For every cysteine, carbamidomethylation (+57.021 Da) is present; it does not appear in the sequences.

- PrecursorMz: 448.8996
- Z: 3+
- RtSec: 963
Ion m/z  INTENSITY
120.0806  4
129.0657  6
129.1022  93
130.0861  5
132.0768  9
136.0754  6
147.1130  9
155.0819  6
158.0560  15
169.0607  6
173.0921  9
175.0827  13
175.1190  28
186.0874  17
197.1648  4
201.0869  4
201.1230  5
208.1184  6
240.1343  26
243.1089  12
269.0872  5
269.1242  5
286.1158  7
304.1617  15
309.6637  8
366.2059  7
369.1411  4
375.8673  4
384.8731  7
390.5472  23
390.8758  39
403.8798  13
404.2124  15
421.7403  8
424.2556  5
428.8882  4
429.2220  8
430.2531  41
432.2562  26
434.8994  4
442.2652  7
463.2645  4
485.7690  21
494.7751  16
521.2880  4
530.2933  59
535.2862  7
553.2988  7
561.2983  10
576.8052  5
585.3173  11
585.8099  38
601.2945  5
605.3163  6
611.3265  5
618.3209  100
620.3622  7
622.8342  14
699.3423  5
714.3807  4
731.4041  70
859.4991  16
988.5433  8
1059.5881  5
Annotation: [(175.1190, "y1 +R"), (304.1617, "y2 +E"), (432.2562, "y3 +K"), (561.2983, "y4 +E"), (618.3209, "y5 +G"), (309.6637, "y5²⁺"), (731.4041, "y6 +L"), (366.2059, "y6²⁺"), (859.4991, "y7 +K"), (430.2531, "y7²⁺"), (988.5433, "y8 +E"), (494.7751, "y8²⁺"), (1059.5881, "y9 +A"), (530.2933, "y9²⁺"), (622.8342, "y11²⁺ +GQ"), (158.0560, "b2 +(carb)-GG"), (286.1158, "b3 +Q"), (208.1184, "y3-NH3²⁺"), (601.2945, "y5-NH3"), (714.3807, "y6-NH3"), (421.7403, "y7-NH3²⁺"), (485.7690, "y8-H2O²⁺"), (521.2880, "y9-H2O²⁺"), (585.3173, "y10-H2O²⁺"), (585.8099, "y10-NH3²⁺"), (269.0872, "b3-NH3"), (173.0921, "int AE-CO"), (186.0874, "int GQ"), (201.0869, "int AE"), (442.2652, "int AEKL")]
Sequence: (carb)-GGQAEKLGEKER 0.99
Modifications: carbamylation on the N-terminus | Chemical formula: C54H93N19O21 | Calculated mass: 1343.6793 Da | Matched intensity: 61% | Bond coverage: 11 of 11 | Source protein: Phenylalanine--tRNA ligase alpha subunit (FARSA, Q9Y285) | Protein positions: 145-156 | Neutral mass: 1343.677 Da | Residues the ladder does not order: none

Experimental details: The origin of the sample is Homo sapiens. Recorded for this sample: clinical group: histologically normal; time: fetal; material: ovary; extract: basic reversed-phase peptide fractionation; method: basic reversed-phase fractionation, LTQ Orbitrap Elite; fraction: 02. Protein digestion was performed with trypsin. The fragments were produced by HCD.